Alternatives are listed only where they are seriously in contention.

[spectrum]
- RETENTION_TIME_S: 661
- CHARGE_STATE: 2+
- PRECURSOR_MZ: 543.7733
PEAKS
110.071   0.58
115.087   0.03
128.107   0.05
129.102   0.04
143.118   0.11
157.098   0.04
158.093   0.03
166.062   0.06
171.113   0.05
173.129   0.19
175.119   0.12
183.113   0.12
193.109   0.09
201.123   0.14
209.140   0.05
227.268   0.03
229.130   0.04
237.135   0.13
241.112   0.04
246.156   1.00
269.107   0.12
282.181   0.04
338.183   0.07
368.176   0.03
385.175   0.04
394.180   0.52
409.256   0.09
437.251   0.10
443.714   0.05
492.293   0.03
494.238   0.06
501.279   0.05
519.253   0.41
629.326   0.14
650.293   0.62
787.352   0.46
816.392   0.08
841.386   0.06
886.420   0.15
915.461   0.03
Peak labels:
* 175.119 = y1
* 246.156 = y2
* 519.253 = y5
* 650.293 = y6
* 787.352 = y7
* 394.180 = y7^2
* 886.420 = y8
* 443.714 = y8^2
* 494.238 = y9^2
* 201.123 = b2
* 437.251 = b4
* 841.386 = b8
* 158.093 = y1-NH3
* 229.130 = y2-NH3
* 385.175 = y7-H2O^2
* 183.113 = b2-H2O
* 282.181 = b3-H2O
* 173.129 = a2
* 409.256 = a4
* 209.140 = internal VH-CO
* 237.135 = internal VH
* 241.112 = internal HM-CO
* 269.107 = internal HM
* 338.183 = internal TVH
* 368.176 = internal VHM
* 110.071 = immonium H
Sequences that fit:
1) VTVHMSADAR - 99%
Modified residues: none | Theoretical neutral mass: 1085.5288 Da | Error: +3.0 ppm | Matched intensity: 86%

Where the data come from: Enzymatic digestion was performed using trypsin. Fragmentation: HCD.